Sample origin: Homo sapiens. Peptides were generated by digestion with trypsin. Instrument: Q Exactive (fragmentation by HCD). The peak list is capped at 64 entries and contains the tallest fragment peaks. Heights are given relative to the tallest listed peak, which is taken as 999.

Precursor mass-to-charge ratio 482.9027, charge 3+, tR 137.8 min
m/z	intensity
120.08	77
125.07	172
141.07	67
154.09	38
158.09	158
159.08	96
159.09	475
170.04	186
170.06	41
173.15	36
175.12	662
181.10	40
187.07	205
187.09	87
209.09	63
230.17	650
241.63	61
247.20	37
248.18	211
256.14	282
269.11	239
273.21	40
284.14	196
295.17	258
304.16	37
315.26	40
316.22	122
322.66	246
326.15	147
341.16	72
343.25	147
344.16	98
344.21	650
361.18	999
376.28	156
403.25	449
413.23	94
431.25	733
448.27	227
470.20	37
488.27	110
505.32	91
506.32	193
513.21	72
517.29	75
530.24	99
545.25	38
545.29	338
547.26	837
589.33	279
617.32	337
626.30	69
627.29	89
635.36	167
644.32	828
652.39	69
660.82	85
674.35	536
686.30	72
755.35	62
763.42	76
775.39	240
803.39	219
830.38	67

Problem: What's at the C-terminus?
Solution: R (arginine).

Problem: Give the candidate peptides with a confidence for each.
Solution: (tmt)-NSWGEPWGER (prob. 99%)

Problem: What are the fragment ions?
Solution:
ion	m/z
y1-NH3	158.09
GE-CO internal	159.08
imm(W)	159.09
y1	175.12
y3^2	181.10
GE internal	187.07
intact tag	230.17
PW-CO internal	256.14
PW internal	284.14
y2	304.16
a1	316.22
y5^2	322.66
PWG internal	341.16
y3-NH3	344.16
b1	344.21
y3	361.18
a2	403.25
b2-H2O	413.23
b2	431.25
WGEP internal	470.20
y4-NH3	530.24
y4	547.26
a3	589.33
b3	617.32
y5-H2O	626.30
y5-NH3	627.29
y5	644.32
b4	674.35
y6-H2O	755.35
a5	775.39
b5	803.39
y7	830.38

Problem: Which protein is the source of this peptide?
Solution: Cathepsin Z (CTSZ, Q9UBR2), residues 261 to 270.

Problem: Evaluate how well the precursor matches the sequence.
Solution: Error in ppm: -1.9 (calculated m/z 482.9036).

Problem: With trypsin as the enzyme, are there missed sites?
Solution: None present.